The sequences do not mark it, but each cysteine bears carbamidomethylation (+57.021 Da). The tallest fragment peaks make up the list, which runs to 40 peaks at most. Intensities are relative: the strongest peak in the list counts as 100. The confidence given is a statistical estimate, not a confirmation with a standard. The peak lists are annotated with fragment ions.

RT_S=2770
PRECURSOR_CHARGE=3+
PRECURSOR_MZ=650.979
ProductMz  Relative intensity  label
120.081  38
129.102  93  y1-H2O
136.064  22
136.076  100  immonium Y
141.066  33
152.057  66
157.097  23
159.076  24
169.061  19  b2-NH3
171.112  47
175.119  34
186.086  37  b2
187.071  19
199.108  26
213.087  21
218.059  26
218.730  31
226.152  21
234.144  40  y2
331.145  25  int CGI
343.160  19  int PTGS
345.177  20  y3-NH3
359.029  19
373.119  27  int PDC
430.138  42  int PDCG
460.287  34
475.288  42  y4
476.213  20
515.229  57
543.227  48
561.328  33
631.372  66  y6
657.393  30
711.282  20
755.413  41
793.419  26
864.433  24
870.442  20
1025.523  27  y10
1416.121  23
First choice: ANPDCGIPTGSSYGVLQSK [0.90]
Formula: C82H131N23O30S
Theoretical neutral mass: 1949.9153 Da
Matched intensity: 40%
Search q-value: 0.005
Protein: Peptidase S53 domain-containing protein (PROFUN_15294, A0A2P6MMB1)
Neutral mass: 1949.915 Da

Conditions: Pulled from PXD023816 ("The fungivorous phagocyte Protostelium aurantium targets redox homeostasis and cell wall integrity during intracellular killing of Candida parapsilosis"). The study covers Lodderomyces parapsilosis and Planoprotostelium fungivorum. The study examines how the fungivorous amoeba Protostelium aurantium kills the pathogenic yeast Candida parapsilosis. Intracellular vesicles (cytoplasmic granules) of amoebae fed on C. parapsilosis were isolated, acid-extracted and analysed by proteomics to identify fungolytic vesicular proteins. Conditions of this sample: material: amoeba trophozoite cytoplasmic granules; medium: 2 mM phosphate buffer with Candida parapsilosis as food; extract: 2% acetic acid extract of membrane pellet, 10 kDa concentrated. Digested with trypsin. Mass spectrometer: Q Exactive HF.